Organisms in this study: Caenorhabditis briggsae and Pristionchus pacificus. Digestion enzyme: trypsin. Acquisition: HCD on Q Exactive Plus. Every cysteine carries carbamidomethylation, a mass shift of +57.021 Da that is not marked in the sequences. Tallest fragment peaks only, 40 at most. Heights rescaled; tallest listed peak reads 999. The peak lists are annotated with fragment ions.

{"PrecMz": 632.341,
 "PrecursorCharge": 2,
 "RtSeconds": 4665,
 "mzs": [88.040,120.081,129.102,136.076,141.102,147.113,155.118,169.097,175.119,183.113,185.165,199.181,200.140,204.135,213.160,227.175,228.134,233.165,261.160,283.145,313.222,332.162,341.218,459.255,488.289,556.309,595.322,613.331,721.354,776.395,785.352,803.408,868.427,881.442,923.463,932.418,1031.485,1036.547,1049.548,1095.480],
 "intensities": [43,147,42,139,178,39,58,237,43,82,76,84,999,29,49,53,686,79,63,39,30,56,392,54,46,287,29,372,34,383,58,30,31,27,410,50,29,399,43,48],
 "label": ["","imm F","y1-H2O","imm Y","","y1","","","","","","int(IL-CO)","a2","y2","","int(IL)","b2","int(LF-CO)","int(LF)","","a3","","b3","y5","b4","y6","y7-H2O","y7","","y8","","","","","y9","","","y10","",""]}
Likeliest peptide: NILFYGPPGTGK (confidence 99%)
Share of listed intensity explained: 80% | Protein match: Atad-3 (WBGene00112230, A0A2A6B7N8) | Residues: 379-390 | Species: Pristionchus pacificus | Order not fixed by the main ion series: N1-I2, P8-T10